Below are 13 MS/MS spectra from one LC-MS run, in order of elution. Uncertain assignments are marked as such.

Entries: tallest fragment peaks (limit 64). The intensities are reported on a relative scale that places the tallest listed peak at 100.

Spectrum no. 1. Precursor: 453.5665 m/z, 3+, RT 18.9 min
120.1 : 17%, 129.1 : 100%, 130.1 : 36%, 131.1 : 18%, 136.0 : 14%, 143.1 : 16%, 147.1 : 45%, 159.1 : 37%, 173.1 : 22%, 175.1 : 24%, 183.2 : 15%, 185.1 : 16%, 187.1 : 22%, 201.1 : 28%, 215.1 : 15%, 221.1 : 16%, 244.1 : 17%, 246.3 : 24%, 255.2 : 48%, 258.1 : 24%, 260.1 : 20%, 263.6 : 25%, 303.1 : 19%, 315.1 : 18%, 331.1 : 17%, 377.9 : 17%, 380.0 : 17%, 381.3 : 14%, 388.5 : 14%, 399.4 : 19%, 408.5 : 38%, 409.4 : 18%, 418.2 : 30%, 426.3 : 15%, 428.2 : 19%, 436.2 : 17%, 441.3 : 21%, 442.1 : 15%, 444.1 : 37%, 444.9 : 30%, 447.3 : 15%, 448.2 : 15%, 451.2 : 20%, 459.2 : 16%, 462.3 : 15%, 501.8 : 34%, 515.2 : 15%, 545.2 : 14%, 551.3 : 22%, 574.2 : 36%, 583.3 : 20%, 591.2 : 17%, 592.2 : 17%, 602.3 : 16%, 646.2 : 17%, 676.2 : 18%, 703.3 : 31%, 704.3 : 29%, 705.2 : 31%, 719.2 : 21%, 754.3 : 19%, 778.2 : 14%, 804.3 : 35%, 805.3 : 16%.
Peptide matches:
1) AGEVTFADAH(cam)KR (prob. 45%)
2) AGEVTFAD(cam)AHKR (prob. 25%)
Positional isomers that this scan does not fully resolve.
Labelled peaks (first sequence):
b2: 129.1
y8^2: 501.8
y1: 175.1
b3: 258.1
y9^2 or y4-NH3: 551.3
y7^2: 451.2
y2 or b6^2: 303.1
y6: 754.3
b7: 676.2
F immonium: 120.1
y6^2: 377.9

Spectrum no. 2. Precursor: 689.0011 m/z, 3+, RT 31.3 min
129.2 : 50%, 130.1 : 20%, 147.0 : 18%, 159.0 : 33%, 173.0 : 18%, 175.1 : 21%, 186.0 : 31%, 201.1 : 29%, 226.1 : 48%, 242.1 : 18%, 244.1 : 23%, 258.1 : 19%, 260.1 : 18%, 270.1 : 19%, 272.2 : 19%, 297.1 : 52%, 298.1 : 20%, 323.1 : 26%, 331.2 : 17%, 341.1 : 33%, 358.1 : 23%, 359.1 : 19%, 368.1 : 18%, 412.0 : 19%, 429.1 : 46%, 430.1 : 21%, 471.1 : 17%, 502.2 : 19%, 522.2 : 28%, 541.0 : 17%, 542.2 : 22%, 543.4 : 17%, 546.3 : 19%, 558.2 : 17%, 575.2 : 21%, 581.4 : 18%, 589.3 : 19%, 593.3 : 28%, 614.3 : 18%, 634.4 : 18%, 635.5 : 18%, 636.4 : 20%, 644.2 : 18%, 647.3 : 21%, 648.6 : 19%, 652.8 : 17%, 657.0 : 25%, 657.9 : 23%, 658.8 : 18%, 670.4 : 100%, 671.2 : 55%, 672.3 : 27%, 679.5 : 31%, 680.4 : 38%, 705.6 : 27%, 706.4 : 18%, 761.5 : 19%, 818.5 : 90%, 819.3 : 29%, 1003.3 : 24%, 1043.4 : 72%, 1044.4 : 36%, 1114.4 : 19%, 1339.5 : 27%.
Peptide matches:
1) EASAAPQAPQAPAQSYQH(cam)R (prob. 65%)
Labelled peaks:
y11^2: 670.4
y14^2: 818.5
y8: 1043.4
y8 isotope: 1044.4
b4-H2O: 341.1
b2: 201.1
y8^2: 522.2
y11: 1339.5
y12^2: 705.6
y1: 175.1
b9^2 or b5-H2O: 412.0
y9: 1114.4
b3-H2O: 270.1
a3: 260.1
a2: 173.0
y9^2: 558.2
y12^3: 471.1

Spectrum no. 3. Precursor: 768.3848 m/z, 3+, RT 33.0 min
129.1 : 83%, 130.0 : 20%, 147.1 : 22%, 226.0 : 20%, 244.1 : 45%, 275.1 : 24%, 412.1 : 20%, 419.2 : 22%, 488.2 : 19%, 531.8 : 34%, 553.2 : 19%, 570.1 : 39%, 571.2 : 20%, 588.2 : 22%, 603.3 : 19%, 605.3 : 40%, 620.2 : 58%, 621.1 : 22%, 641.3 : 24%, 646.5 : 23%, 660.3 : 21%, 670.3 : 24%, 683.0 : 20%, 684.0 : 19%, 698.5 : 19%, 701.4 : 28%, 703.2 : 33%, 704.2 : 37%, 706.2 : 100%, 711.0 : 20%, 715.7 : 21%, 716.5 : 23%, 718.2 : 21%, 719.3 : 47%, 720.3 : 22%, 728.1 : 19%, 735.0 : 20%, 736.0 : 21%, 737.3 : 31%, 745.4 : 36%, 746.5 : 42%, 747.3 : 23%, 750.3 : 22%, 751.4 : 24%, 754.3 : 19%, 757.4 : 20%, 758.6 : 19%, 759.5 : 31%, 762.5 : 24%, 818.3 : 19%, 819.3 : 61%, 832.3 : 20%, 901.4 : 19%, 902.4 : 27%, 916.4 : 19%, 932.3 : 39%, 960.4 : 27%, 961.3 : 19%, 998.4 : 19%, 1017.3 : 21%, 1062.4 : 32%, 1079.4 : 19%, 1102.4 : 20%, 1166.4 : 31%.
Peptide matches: none found

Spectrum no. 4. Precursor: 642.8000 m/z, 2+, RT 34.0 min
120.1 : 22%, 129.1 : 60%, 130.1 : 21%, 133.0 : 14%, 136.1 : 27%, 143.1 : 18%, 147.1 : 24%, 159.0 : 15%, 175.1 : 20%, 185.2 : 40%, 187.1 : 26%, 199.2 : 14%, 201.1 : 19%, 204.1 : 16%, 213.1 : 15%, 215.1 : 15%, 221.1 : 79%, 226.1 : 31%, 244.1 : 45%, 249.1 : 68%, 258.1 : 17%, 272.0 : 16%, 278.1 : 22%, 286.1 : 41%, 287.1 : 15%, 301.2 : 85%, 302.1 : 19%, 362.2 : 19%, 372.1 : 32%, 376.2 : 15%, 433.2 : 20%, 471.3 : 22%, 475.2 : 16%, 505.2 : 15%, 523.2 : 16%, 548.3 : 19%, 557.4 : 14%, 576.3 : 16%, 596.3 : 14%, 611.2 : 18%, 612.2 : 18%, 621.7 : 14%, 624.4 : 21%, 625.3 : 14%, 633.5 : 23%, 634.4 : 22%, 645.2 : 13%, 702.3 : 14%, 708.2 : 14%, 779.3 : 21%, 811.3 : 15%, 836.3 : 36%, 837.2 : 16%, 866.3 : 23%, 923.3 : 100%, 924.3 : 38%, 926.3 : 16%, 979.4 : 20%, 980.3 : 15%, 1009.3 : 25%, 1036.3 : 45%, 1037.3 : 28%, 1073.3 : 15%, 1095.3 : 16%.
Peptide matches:
1) TFISGAC(cam)D(cam)ASAK (prob. 70%)
Labelled peaks:
y9: 923.3
a2: 221.1
b2: 249.1
y1-H2O: 129.1
y10: 1036.3
y9 isotope: 924.3
y8: 836.3
y10 isotope: 1037.3
y1: 147.1
F immonium: 120.1
y7: 779.3
y2-NH3: 201.1
y5: 548.3
b3: 362.2
y8 isotope: 837.2
y4: 376.2
y6: 708.2

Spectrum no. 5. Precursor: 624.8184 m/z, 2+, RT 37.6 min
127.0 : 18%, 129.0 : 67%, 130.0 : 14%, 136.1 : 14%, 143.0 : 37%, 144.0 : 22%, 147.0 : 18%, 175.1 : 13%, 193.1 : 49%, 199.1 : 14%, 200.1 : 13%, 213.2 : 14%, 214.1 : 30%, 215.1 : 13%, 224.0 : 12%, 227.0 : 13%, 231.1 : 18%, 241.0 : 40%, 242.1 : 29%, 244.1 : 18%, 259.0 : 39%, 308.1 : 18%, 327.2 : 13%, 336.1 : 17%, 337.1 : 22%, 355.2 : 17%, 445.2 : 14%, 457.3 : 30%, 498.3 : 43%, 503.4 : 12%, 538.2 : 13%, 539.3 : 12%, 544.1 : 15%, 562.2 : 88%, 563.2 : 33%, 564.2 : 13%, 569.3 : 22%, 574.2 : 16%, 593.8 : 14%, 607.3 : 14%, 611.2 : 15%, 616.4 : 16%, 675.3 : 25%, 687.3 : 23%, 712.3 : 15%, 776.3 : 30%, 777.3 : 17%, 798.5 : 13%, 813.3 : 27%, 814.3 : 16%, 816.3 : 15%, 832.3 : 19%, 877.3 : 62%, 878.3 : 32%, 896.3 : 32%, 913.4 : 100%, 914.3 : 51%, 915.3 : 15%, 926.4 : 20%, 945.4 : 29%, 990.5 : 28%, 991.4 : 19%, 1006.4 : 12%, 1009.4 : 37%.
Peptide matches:
1) (cam)-NSLTTLPM(ox)GGGK (prob. 75%)
Labelled peaks:
b8-H2O: 913.4
y6: 562.2
y1-H2O: 129.0
y9: 877.3
b8-H2O isotope: 914.3
b2-H2O: 241.0
b2: 259.0
y6 isotope: 563.2
y9 isotope: 878.3
y8: 776.3
y10: 990.5
y7: 675.3
b6: 687.3
y10 isotope: 991.4
y3-NH3: 244.1
y1: 147.0
a2: 231.1
b3-NH3: 355.2
y8 isotope: 777.3
b5: 574.2
a4: 445.2

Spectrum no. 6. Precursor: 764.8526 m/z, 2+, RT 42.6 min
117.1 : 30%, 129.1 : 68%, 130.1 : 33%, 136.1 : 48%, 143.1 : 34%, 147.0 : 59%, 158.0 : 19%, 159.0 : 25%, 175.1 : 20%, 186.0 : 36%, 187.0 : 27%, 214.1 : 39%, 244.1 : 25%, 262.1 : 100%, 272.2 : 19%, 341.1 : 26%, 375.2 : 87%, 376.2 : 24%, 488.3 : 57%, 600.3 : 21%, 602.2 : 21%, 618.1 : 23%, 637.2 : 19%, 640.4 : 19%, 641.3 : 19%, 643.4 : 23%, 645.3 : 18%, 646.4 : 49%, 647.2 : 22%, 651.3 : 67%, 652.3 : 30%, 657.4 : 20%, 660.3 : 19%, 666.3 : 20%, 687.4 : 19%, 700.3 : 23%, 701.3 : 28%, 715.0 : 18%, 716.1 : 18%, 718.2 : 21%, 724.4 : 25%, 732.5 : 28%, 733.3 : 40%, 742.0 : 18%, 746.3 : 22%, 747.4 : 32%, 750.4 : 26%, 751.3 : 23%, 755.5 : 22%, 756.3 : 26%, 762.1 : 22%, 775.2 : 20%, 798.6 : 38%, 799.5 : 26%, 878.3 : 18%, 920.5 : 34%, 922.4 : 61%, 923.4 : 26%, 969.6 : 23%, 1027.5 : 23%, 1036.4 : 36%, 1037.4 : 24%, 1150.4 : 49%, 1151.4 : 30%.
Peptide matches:
1) (cam)-SSM(ox)NNGDVYIIDK (prob. 60%)
Labelled peaks:
y2: 262.1
y3: 375.2
y1-H2O: 129.1
y5: 651.3
y8: 922.4
y1: 147.0
y4: 488.3
y10: 1150.4
Y immonium: 136.1
b2-H2O: 214.1
y9: 1036.4
a1: 117.1
y10 isotope: 1151.4
y5 isotope: 652.3
y8 isotope: 923.4
y6: 750.4
y2-H2O: 244.1
y3 isotope: 376.2
y9 isotope: 1037.4
b7-NH3: 762.1
b8: 878.3

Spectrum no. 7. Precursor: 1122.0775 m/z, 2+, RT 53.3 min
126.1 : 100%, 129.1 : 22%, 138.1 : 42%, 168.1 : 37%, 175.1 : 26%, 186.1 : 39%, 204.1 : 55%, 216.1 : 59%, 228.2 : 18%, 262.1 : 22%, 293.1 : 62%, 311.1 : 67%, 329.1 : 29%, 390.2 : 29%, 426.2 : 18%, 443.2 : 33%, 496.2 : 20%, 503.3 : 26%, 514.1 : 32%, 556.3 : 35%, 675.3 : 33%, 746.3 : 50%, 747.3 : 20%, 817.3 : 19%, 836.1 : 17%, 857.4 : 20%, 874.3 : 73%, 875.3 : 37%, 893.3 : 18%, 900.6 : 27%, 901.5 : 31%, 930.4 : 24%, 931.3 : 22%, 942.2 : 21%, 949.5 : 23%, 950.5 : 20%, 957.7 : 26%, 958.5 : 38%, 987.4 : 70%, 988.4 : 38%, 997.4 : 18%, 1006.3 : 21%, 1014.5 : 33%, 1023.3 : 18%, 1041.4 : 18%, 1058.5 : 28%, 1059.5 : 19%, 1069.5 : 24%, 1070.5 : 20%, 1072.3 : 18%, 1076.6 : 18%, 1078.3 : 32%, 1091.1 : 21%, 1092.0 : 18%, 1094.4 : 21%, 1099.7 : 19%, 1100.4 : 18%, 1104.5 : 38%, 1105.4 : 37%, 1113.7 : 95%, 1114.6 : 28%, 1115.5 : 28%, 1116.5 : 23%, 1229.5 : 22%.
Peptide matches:
1) TNINLQDTNNKLQAD(cam)IQSR (prob. 75%)
Labelled peaks:
y7: 874.3
y8: 987.4
b3-H2O: 311.1
b2: 216.1
y6: 746.3
y8 isotope: 988.4
y7 isotope: 875.3
b5: 556.3
b4: 443.2
y5: 675.3
b9: 1014.5
b3: 329.1
y3: 390.2
y9: 1115.5
y4: 503.3
y1: 175.1
y9 isotope: 1116.5
y10: 1229.5
y2: 262.1
y7-NH3: 857.4
y6 isotope: 747.3
b4-NH3: 426.2
b9-NH3: 997.4

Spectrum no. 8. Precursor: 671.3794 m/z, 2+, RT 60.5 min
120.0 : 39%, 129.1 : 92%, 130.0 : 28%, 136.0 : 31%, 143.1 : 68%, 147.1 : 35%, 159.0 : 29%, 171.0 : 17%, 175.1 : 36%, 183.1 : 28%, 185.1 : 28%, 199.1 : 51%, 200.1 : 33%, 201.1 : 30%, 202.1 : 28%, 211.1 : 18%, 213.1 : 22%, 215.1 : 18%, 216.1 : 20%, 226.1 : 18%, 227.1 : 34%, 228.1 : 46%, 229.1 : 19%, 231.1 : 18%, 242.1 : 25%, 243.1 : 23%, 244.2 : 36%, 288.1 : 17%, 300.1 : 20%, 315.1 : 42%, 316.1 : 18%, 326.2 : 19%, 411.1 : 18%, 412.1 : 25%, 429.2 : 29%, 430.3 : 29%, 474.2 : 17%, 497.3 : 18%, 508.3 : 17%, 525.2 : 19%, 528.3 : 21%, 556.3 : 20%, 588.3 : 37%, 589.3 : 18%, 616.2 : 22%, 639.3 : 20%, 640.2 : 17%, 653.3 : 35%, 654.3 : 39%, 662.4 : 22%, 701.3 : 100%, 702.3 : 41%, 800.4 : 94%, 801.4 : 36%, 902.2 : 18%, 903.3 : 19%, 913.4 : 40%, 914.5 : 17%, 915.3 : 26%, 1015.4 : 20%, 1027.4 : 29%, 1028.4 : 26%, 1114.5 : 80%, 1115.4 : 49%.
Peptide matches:
1) INSNLVLD(cam)QLR (prob. 70%)
Labelled peaks:
y5: 701.3
y6: 800.4
y9: 1114.5
y9 isotope: 1115.4
b2: 228.1
b3: 315.1
y5 isotope: 702.3
y7: 913.4
y4: 588.3
y6 isotope: 801.4
y1: 175.1
y8: 1027.4
b4: 429.2
b4-NH3: 412.1
p-H2O^2: 662.4
b5-NH3: 525.2
b2-NH3: 211.1
y4 isotope: 589.3
b4-H2O: 411.1
y2: 288.1
y7 isotope: 914.5

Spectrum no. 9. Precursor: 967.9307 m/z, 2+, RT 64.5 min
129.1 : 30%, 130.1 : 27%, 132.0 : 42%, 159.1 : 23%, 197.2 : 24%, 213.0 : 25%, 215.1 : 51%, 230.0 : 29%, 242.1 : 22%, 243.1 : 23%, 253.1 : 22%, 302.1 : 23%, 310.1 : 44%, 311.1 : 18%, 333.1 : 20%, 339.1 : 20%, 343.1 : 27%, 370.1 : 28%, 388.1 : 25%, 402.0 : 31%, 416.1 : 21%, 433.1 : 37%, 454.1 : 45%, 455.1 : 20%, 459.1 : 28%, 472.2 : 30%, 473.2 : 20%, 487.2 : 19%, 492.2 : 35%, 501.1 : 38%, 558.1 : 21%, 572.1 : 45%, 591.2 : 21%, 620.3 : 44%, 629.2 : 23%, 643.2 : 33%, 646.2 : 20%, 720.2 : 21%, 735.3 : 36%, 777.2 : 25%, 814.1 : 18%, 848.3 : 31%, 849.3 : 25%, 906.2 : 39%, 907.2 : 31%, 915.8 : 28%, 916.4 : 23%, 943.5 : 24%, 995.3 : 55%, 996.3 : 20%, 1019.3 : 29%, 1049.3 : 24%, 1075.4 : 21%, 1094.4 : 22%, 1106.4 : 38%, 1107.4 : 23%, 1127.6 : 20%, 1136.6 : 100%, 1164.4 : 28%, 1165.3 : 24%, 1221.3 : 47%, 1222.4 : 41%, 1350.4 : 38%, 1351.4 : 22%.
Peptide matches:
1) EINDLEDSLE(cam)EEESAR (prob. 25%)
2) EINDLEDSLEE(cam)EESAR (prob. 25%)
3) EINDLED(cam)SLEEEESAR (prob. 5%)
4) EINDLE(cam)DSLEEEESAR (prob. 5%)
Positional isomers that this scan does not fully resolve.
Labelled peaks (first sequence):
a2: 215.1
y10: 1221.3
b4-H2O: 454.1
y10 isotope: 1222.4
y7: 906.2
y9: 1106.4
y11: 1350.4
b4: 472.2
y8: 1019.3
y9 isotope: 1107.4
b8: 916.4
b2: 243.1
y11 isotope: 1351.4
y5: 591.2
y6: 720.2
y3: 333.1
b3-H2O: 339.1

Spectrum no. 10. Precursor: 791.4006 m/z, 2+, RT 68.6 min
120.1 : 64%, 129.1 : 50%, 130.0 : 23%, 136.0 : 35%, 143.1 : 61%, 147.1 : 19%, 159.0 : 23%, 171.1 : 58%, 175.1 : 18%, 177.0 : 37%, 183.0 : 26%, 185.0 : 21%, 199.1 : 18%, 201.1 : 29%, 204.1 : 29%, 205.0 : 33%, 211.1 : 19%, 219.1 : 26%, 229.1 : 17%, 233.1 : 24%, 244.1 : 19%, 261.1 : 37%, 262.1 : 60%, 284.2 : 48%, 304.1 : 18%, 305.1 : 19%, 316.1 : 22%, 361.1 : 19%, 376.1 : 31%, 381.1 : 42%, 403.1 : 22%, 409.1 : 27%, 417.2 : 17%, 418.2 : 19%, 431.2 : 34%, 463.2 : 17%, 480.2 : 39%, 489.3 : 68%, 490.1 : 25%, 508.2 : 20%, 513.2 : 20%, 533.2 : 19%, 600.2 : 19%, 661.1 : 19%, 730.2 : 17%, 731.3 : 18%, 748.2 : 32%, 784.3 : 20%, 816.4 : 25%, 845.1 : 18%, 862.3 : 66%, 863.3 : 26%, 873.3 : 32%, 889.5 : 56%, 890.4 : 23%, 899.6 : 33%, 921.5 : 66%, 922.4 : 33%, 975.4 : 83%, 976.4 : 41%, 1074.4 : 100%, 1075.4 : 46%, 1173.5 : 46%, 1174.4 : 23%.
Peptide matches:
1) GFGFVVLNSQDD(cam)VK (prob. 35%)
2) GFGFVVLNSQD(cam)DVK (prob. 35%)
Positional isomers that this scan does not fully resolve.
Labelled peaks (first sequence):
y9: 1074.4
y8: 975.4
b9: 921.5
y7: 862.3
F immonium: 120.1
b3: 262.1
y1-H2O: 129.1
y10: 1173.5
y9 isotope: 1075.4
a4: 381.1
y8 isotope: 976.4
a5: 480.2
a2: 177.0
b9 isotope: 922.4
b2: 205.0
y6: 748.2
b4: 409.1
y7 isotope: 863.3
b8-H2O: 816.4
y10 isotope: 1174.4
b5: 508.2
y4: 533.2
y3: 418.2
b3-H2O: 244.1
y1: 147.1
y5: 661.1
y6-NH3: 731.3
y6-H2O: 730.2
y2-NH3: 229.1

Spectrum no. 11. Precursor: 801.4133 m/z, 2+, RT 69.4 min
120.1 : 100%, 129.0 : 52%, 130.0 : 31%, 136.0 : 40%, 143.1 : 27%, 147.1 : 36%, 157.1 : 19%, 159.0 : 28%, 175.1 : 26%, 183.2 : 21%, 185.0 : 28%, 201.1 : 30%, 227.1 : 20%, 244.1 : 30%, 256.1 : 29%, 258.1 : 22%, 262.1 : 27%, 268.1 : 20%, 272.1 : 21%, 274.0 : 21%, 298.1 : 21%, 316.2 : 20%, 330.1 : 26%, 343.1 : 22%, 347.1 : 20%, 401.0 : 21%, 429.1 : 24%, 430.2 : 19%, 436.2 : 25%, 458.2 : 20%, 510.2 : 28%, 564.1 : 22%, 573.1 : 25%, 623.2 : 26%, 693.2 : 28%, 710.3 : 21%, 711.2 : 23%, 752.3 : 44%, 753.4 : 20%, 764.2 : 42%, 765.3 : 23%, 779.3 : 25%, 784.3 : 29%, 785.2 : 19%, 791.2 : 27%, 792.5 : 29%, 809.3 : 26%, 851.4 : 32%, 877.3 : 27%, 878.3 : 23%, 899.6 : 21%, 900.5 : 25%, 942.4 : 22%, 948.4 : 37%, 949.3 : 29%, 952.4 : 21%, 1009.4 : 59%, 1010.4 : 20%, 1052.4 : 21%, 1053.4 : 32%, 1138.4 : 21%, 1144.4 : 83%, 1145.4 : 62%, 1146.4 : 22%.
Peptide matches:
1) AAISDPVALAE(cam)WSSK (prob. 35%)
Labelled peaks:
y10: 1144.4
y10 isotope: 1145.4
y1-H2O: 129.0
y6: 764.2
y8: 948.4
y1: 147.1
b3: 256.1
p-H2O^2: 792.5
W immonium: 159.0
y5: 693.2
b2: 143.1
y7: 877.3
y6 isotope: 765.3
b4: 343.1
b5: 458.2

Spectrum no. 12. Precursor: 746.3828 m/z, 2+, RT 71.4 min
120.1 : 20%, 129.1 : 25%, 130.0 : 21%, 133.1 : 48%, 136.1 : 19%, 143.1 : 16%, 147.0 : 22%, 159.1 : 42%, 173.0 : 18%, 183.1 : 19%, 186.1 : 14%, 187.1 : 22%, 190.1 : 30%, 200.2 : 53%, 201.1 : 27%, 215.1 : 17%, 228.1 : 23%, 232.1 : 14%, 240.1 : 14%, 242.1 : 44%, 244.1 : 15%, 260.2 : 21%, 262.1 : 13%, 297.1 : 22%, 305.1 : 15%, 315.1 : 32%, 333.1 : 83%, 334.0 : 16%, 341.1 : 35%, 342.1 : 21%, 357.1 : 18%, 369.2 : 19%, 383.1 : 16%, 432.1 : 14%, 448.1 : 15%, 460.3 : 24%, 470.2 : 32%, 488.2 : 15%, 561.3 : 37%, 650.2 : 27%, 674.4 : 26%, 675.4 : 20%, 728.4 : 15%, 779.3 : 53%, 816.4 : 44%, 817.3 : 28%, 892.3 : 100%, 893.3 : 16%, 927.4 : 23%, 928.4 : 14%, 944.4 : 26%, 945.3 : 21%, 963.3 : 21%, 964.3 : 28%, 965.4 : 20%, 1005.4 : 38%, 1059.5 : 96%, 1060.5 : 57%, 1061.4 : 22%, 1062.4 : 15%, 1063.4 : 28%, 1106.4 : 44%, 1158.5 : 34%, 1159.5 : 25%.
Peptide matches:
1) DGC(cam)VDQAALTSLIK as its M+1 isotope (prob. 99%)
Formula: C62H107N17O23S; Intensity explained: 38%; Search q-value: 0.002
Labelled peaks:
y10: 1059.5
b3: 333.1
y10 isotope: 1060.5
y2-H2O: 242.1
y8: 816.4
y5: 561.3
y11: 1158.5
b3-H2O: 315.1
y6: 674.4
y9: 944.4
y1-H2O: 129.1
y11 isotope: 1159.5
y4: 460.3
y9-NH3: 927.4
y1: 147.0
y2: 260.2
b2: 173.0
y7-NH3 or b7-H2O: 728.4
a3: 305.1
y9-NH3 isotope: 928.4
b4: 432.1

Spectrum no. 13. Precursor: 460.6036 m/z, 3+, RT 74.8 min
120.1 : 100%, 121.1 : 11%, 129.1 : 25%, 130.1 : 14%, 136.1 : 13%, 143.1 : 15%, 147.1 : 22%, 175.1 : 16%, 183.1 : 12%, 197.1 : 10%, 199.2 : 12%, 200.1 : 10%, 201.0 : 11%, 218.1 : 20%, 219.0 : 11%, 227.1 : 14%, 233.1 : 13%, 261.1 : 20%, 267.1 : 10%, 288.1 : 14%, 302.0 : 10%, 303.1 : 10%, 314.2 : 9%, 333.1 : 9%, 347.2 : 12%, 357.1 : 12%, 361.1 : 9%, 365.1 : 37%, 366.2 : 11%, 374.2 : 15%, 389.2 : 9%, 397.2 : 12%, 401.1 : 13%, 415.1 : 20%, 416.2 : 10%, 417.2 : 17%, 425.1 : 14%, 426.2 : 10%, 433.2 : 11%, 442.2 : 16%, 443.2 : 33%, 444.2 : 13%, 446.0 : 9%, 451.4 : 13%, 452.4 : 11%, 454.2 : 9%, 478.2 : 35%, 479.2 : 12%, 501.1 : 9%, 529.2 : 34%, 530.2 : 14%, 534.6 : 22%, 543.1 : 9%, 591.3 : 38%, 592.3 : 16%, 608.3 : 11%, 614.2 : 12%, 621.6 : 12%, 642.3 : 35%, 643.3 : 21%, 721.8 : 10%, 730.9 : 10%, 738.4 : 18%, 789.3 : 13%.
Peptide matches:
1) (cam)-KVEDLFLLFAK (prob. 45%)
2) KVED(cam)LFLLFAK (prob. 15%)
3) KVE(cam)DLFLLFAK (prob. 10%)
Positional isomers that this scan does not fully resolve.
Labelled peaks (first sequence):
F immonium: 120.1
y5: 591.3
y3: 365.1
b5: 642.3
y4: 478.2
b4: 529.2
b7-H2O^2 or b7-NH3^2: 443.2
y1: 147.1
y2: 218.1
y6: 738.4
y5 isotope: 592.3
b2^2: 143.1
b4 isotope: 530.2
b6: 789.3
y4 isotope: 479.2
y3-H2O: 347.2
b3-NH3: 397.2
y3 isotope: 366.2
y2-NH3: 201.0

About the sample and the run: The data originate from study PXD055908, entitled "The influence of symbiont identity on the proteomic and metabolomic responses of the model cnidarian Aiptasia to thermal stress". Species of origin: Exaiptasia diaphana. Recorded for this sample: material: host tissue fraction (symbionts removed). The digestion used trypsin. Fragmentation was carried out by HCD, with Orbitrap Fusion Lumos as the instrument. Fragment tolerance: 0.5 m/z.